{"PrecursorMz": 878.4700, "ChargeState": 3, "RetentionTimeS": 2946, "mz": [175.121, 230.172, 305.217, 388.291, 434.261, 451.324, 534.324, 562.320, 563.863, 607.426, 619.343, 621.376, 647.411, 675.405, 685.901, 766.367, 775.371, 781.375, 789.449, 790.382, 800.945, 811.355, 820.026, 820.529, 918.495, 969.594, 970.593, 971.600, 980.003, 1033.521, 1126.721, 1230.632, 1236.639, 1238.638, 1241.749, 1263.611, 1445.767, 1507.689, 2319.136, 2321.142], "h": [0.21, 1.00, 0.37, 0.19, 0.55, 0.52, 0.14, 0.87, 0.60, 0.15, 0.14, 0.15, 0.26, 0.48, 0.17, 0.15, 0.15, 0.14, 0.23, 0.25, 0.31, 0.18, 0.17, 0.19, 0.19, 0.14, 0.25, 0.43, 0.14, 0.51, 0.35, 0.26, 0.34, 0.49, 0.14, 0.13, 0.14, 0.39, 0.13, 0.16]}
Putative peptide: (tmtpro)-EQINEDTEEDGGEK(tmtpro)K(tmtpro)
Reliability: almost certain
PTMs: a TMTpro tag on the N-terminus, a TMTpro tag on K14 and a TMTpro tag on K15 | Bond coverage: 10 of 14 | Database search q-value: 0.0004 | Source protein: High mobility group nucleosome-binding domain-containing protein 5 (Hmgn5, Q9JL35) | Precursor neutral mass: 2632.388 Da
Peak annotations: 451.324 is y1+; 1126.721 is y5+; 563.863 is y5++; 1241.749 is y6+; 621.376 is y6++; 685.901 is y7++; 800.945 is y9++; 980.003 is y12++; 434.261 is b1+; 562.320 is b2+; 675.405 is b3+; 789.449 is b4+; 918.495 is b5+; 1033.521 is b6+; 1263.611 is b8+; 1507.689 is b10+; 534.324 is a2+; 647.411 is a3+; 305.217 is tag ion

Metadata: Taxonomy: Mus musculus. Conditions of this sample: run type: fraction series; material: neocortex; fraction: basic pH fraction 30. Proteolysis: trypsin. The fragmentation method was HCD, and the measurements were made on Orbitrap Exploris 480.